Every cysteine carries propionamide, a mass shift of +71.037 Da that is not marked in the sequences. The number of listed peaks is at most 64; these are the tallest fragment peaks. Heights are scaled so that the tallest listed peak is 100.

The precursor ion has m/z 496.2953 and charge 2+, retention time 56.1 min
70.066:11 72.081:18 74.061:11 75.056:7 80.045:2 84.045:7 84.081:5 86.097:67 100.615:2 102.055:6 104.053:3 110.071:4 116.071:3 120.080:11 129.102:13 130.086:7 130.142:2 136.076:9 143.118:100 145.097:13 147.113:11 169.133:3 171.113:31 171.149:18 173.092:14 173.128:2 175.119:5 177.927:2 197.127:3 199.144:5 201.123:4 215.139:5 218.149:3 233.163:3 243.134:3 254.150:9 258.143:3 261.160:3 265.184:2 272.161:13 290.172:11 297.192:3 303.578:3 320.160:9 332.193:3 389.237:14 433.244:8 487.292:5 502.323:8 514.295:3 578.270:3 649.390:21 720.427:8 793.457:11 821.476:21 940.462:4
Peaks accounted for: {"147.113": "y1", "290.172": "y2", "389.237": "y3", "502.323": "y4", "649.390": "y5", "720.427": "y6", "821.476": "y7", "171.113": "b2", "272.161": "b3", "129.102": "y1-H2O", "130.086": "y1-NH3", "254.150": "b3-H2O", "143.118": "a2", "487.292": "p-H2O++", "145.097": "internal TA-CO", "173.092": "internal TA", "197.127": "internal IT-H2O", "215.139": "internal IT", "233.163": "internal FI-CO", "243.134": "internal VE(me)", "261.160": "internal FI", "320.160": "internal TAF", "433.244": "internal ITAF", "72.081": "V immonium", "74.061": "T immonium", "84.081": "K-NH3 immonium", "86.097": "L/I immonium", "120.080": "F immonium"}
Matches: {"GITAFIVE(me)K": "90%"}
Molecular formula: C47H78N10O13
Monoisotopic mass: 990.5750 Da
Precursor error: +1.1 ppm
Matched intensity: 77%
Bonds covered: 7 of 8
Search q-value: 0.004
Protein match: Isovaleryl-CoA dehydrogenase, mitochondrial (IVD, Q3SZI8)
Residues: 224-232
Organism: Bos taurus

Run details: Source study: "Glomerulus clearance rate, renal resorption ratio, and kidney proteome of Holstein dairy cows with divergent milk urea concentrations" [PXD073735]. Organism(s): Bos taurus. The digest was prepared with trypsin. Instrument of acquisition: Q Exactive HF.